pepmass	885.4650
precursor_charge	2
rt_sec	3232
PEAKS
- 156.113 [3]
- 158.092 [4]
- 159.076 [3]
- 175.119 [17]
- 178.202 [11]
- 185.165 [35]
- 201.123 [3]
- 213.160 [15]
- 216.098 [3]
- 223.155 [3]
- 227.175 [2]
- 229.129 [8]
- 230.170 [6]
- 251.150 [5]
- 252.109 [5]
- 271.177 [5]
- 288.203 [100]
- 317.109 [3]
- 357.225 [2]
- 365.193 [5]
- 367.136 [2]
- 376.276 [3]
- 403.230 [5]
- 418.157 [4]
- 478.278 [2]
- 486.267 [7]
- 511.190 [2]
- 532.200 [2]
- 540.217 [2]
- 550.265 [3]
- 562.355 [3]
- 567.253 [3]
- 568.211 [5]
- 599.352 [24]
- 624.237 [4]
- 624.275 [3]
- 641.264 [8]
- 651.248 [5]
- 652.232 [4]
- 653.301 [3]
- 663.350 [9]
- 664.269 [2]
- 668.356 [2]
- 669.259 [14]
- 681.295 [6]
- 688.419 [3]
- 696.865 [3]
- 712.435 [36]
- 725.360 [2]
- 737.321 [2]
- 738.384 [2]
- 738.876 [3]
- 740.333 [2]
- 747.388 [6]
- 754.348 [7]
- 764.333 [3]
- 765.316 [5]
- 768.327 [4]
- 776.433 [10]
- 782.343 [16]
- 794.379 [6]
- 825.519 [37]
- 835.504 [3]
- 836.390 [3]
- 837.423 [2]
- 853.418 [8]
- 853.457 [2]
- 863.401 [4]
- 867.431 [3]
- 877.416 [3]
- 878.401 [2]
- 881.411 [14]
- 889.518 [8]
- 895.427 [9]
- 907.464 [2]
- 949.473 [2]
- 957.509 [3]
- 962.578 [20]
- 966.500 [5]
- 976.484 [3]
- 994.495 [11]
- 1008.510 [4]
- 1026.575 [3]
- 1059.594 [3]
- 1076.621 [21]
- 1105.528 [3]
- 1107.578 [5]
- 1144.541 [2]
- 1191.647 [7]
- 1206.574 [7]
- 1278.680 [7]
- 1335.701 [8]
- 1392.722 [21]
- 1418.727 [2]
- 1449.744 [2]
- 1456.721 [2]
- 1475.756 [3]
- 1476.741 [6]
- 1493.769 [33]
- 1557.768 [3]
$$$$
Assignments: 175.119 (y1 +R) | 288.203 (y2 +L) | 403.230 (y3 +D) | 550.265 (y4 +M[+15.9949]) | 663.350 (y5 +L) | 776.433 (y6 +I) | 889.518 (y7 +L) | 1026.575 (y8 +H) | 1456.721 (y13) | 1557.768 (y14 +T) | 213.160 (b2 +IV) | 881.411 (b9) | 994.495 (b10 +L) | 1107.578 (b11 +I) | 158.092 (y1-NH3) | 271.177 (y2-NH3) | 486.267 (y4-CH4SO) | 599.352 (y5-CH4SO) | 712.435 (y6-CH4SO) | 825.519 (y7-CH4SO) | 962.578 (y8-CH4SO) | 1076.621 (y9-CH4SO) | 1191.647 (y10-CH4SO) | 1278.680 (y11-CH4SO) | 1335.701 (y12-CH4SO) | 1392.722 (y13-CH4SO) | 1493.769 (y14-CH4SO) | 863.401 (b9-H2O) | 976.484 (b10-H2O) | 1418.727 (b14-CH4SO) | 185.165 (a2) | 853.418 (a9) | 966.500 (a10) | 216.098 (internal TGG) | 317.109 (internal SDN) | 365.193 (internal NHL) | 367.136 (internal DNH) | 478.278 (internal NHLI)
Rank 1: IVTGGSDNHLILM[+15.9949]DLR
P(correct): 99%
Modified residues: oxidation on M13 | Elemental formula: C75H128N22O25S | Monoisotopic mass: 1768.9142 Da | Precursor error: +0.7 ppm | Cleavages seen: 10 of 15 | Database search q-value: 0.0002 | Protein's organism: Mus musculus | Order taken from the database: I1-V2, G4-N8

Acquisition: The origin of the sample is Mus musculus. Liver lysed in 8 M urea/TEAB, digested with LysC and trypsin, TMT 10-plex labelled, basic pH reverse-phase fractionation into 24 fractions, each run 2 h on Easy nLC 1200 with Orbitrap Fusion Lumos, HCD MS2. Digestion: trypsin. The instrument in this experiment was Orbitrap Fusion Lumos; ions were fragmented by HCD.